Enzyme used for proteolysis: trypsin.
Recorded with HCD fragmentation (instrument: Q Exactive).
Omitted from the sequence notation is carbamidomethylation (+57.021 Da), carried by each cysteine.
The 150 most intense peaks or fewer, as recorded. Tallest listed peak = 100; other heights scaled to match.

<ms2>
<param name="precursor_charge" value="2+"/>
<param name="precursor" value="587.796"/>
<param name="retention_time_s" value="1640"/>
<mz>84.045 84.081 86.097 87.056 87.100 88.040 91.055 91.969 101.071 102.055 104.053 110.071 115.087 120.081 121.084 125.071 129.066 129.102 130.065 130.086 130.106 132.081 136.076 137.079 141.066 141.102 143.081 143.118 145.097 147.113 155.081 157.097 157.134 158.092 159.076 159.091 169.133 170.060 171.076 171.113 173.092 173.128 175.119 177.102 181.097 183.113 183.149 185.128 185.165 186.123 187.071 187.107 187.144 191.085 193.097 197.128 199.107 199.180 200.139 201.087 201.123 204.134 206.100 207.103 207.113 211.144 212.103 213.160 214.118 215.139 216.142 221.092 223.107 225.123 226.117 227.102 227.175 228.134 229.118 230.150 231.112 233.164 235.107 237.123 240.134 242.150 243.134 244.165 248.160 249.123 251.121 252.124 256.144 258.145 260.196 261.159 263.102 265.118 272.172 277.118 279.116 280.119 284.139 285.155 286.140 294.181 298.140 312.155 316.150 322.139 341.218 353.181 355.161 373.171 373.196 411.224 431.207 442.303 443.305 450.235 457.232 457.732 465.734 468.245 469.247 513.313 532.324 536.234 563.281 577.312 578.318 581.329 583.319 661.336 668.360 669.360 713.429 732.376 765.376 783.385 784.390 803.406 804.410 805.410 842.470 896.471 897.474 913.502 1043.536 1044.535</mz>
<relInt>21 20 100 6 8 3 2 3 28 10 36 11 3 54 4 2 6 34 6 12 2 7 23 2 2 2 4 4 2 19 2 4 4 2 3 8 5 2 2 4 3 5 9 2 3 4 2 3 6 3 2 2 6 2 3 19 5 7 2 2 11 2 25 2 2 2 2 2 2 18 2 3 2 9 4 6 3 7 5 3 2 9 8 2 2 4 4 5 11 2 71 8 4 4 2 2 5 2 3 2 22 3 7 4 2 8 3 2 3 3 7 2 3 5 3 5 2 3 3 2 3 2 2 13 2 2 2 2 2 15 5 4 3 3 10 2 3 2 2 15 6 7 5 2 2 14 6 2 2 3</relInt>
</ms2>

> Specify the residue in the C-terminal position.
The residue is lysine (K).

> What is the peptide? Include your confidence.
{"MFIDSIGYTK": 0.99}

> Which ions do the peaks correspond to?
* 84.081 = K-NH3 immonium
* 86.097 = L/I immonium
* 87.100 = L/I immonium isotope
* 88.040 = D immonium
* 104.053 = M immonium
* 120.081 = F immonium
* 121.084 = F immonium isotope
* 129.102 = y1-H2O
* 130.086 = y1-NH3
* 130.106 = y1-H2O isotope
* 136.076 = Y immonium
* 137.079 = Y immonium isotope
* 143.118 = int. IG-CO
* 147.113 = y1
* 171.113 = int. IG
* 173.128 = int. SI-CO
* 183.113 = int. SI-H2O
* 193.097 = int. GY-CO
* 201.123 = int. SI
* 221.092 = int. GY
* 229.118 = int. ID
* 230.150 = y2-H2O
* 233.164 = int. FI-CO
* 237.123 = int. YT-CO
* 240.134 = int. SIG-H2O
* 248.160 = y2
* 251.121 = a2
* 252.124 = a2 isotope
* 258.145 = int. SIG
* 261.159 = int. FI
* 265.118 = int. YT
* 279.116 = b2
* 280.119 = b2 isotope
* 298.140 = int. IDS-H2O
* 316.150 = int. IDS
* 322.139 = int. GYT
* 373.171 = int. DSIG
* 411.224 = y3
* 450.235 = y4-H2O
* 468.245 = y4
* 469.247 = y4 isotope
* 581.329 = y5
* 668.360 = y6
* 669.360 = y6 isotope
* 765.376 = y7-H2O
* 783.385 = y7
* 784.390 = y7 isotope
* 896.471 = y8
* 897.474 = y8 isotope
* 1043.536 = y9
* 1044.535 = y9 isotope

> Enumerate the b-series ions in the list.
b2.